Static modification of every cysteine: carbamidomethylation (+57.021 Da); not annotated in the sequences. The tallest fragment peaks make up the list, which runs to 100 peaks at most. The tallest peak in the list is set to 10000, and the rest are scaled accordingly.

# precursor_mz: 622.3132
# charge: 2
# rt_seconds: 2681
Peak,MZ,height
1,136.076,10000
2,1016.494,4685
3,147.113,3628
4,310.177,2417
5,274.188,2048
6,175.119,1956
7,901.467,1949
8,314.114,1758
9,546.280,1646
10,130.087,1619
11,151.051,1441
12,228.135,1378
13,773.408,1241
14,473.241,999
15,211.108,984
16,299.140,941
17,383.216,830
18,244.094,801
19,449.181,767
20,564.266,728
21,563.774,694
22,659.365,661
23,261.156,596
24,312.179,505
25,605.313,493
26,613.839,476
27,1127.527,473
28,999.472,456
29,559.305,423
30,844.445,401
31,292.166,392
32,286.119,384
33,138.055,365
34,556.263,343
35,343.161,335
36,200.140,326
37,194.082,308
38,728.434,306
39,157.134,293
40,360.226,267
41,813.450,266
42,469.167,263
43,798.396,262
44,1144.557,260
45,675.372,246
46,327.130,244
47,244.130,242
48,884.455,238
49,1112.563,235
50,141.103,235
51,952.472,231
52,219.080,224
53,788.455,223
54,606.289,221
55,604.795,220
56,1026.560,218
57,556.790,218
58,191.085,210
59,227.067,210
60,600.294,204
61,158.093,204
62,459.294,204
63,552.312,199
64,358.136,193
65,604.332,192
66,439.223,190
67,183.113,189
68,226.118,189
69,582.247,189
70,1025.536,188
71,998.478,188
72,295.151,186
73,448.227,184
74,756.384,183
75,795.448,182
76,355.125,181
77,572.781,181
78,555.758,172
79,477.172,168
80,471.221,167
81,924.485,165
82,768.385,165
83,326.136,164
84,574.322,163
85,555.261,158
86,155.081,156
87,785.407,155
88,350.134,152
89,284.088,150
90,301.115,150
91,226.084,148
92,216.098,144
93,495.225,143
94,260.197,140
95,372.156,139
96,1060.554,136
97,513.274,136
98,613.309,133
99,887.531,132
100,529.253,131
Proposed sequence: VQDGANIYAHR
How sure: secure, 99%
Elemental formula: C53H82N18O17; Cleavages seen: 10 of 10; Source protein: CN hydrolase domain-containing protein (A0A8R2APL8); Protein positions: 365-375; Organism: Bombyx mori; Specificity: one end was not made by the enzyme
Assignments:
175.12,y1
312.18,y2
383.22,y3
546.28,y4
659.37,y5
773.41,y6
844.45,y7
901.47,y8
1016.49,y9
1144.56,y10
572.78,y10^2
228.14,b2
343.16,b3
471.22,b5
158.09,y1-NH3
295.15,y2-NH3
529.25,y4-NH3
756.38,y6-NH3
998.48,y9-H2O
999.47,y9-NH3
1127.53,y10-NH3
563.77,y10-H2O^2
564.27,y10-NH3^2
211.11,b2-NH3
326.14,b3-NH3
200.14,a2
613.31,precursor-H2O^2
216.10,QD-CO internal
244.09,QD internal
301.12,QDG internal
358.14,DGAN internal
136.08,immonium Y

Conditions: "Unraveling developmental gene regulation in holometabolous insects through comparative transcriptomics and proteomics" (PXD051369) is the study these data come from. organism=Bombyx mori. Sample details: material: whole animal; time: pupa, day 3 post-pupation; stage: pupa. The protease used was trypsin. These are HCD spectra acquired on Orbitrap Exploris 480.